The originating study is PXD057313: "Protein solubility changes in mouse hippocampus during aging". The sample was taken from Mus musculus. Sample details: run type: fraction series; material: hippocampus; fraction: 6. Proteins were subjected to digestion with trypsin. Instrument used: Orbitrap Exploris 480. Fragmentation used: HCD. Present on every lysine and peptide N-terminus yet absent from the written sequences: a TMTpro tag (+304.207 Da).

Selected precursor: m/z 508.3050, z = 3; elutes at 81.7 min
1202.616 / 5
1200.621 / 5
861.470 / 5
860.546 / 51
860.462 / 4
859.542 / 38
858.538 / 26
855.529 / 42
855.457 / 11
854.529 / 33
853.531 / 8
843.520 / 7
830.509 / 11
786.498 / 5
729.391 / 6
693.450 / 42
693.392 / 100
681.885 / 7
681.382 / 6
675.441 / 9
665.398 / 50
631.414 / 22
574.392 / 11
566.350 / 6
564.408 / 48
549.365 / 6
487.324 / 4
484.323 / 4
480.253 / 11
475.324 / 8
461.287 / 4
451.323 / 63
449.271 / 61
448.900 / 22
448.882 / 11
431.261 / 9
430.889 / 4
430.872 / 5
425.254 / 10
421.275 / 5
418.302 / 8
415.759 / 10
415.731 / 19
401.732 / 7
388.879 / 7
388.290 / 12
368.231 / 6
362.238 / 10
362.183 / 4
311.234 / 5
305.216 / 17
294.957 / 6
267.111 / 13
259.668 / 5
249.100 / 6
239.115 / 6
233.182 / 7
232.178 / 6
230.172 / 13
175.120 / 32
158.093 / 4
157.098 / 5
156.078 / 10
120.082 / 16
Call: GSPFHELK - confident, 99%
Molecular formula: C58[13C]14H113N13[15N]4O18; Calculated mass: 1521.8801 Da; Mass error: +8.6 ppm; Matched intensity: 49%; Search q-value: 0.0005; Organism: Mus musculus; Observed mass: 1521.893 Da
Labelled peaks: 451.323 = y1; 564.408 = y2; 693.450 = y3; 830.509 = y4; 415.759 = y4(2+); 362.238 = b1; 449.271 = b2; 693.392 = b4; 415.731 = b5(2+); 480.253 = b6(2+); 675.441 = y3-H2O; 431.261 = b2-H2O; 421.275 = a2; 665.398 = a4; 239.115 = internal-HE-CO; 249.100 = internal-HE-H2O; 267.111 = internal-HE; 120.082 = imm. F; 305.216 = tag ion